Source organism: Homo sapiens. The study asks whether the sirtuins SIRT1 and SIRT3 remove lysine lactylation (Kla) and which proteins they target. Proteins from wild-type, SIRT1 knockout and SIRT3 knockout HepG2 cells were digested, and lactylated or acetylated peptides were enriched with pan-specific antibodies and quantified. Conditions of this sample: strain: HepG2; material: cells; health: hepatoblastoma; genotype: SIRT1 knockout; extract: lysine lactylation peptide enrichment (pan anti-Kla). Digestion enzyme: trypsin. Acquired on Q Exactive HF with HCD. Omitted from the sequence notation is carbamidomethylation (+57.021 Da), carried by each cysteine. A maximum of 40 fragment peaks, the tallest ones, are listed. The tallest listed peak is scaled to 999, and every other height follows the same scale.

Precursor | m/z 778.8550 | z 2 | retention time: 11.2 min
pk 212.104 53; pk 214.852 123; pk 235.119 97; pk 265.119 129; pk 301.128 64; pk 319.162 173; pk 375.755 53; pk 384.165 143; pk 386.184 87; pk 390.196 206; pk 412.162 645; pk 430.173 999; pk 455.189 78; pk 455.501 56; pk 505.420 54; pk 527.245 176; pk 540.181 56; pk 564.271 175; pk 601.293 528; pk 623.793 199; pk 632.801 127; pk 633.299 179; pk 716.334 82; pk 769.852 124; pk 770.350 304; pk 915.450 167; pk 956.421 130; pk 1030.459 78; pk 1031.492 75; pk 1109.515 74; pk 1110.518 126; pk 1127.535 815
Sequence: EYHPDK(+72.02)NPNAGDK (75%)
Neutral mass: 1555.695 Da
Matched peaks: 212.104 internal-NP | 235.119 internal-HP | 265.119 a(2) | 301.128 internal-YH | 319.162 y(3) | 390.196 y(4) | 412.162 b(3)-H2O | 430.173 b(3) | 455.189 internal-PNAGD | 527.245 internal-PDK(+72.02)N | 564.271 y(10)^2 | 601.293 y(6) | 623.793 y(11)-H2O^2 | 632.801 y(11)^2 | 633.299 y(11)^2 M+1 | 769.852 prec-H2O^2 | 770.350 prec-NH3^2 | 915.450 y(8) | 956.421 b(7) | 1109.515 y(10)-H2O | 1110.518 y(10)-NH3 | 1127.535 y(10)